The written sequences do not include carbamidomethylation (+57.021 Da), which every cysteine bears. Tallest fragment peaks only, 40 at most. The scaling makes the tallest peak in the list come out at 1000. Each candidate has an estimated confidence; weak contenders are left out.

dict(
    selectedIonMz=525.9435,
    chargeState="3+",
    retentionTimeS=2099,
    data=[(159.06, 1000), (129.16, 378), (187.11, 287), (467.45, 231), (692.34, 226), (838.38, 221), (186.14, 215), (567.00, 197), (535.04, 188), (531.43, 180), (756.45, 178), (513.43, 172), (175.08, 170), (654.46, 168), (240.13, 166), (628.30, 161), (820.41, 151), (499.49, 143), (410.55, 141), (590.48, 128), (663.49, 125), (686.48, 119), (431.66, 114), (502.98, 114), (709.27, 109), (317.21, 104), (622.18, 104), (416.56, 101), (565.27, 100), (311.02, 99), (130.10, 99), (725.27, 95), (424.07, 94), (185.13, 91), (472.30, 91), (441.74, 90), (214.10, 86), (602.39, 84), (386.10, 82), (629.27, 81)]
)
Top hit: SVEQAGALKDM(+15.99)LAAR
Match confidence: 99%
Mods: oxidation on M11
Theoretical neutral mass: 1574.8086 Da
Bond coverage: 9 of 14
Species: Mycolicibacterium smegmatis
Measured neutral mass: 1574.809 Da
Order not shown by the fragments: S1-V2, E3-Q4, D10-L12
Explained peaks: 159.06 a2 or y3++, 175.08 y1, 187.11 b2, 317.21 y3, 467.45 y8++, 502.98 y9++, 531.43 y10++, 567.00 y11++, 692.34 y6, 756.45 b8, 820.41 y7

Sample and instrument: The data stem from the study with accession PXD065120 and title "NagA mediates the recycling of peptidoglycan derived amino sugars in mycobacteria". The sample was prepared from Mycolicibacterium smegmatis. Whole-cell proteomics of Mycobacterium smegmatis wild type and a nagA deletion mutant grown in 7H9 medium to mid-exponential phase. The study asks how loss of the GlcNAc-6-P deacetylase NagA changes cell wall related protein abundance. The sample: material: whole cells; medium: Middlebrook 7H9; time: mid-exponential phase (OD600 0.8); genotype: nagA deletion mutant. Enzyme used for proteolysis: trypsin. For these measurements the instrument was Orbitrap Fusion. Fragment masses are of low resolution, good to about 0.5 m/z.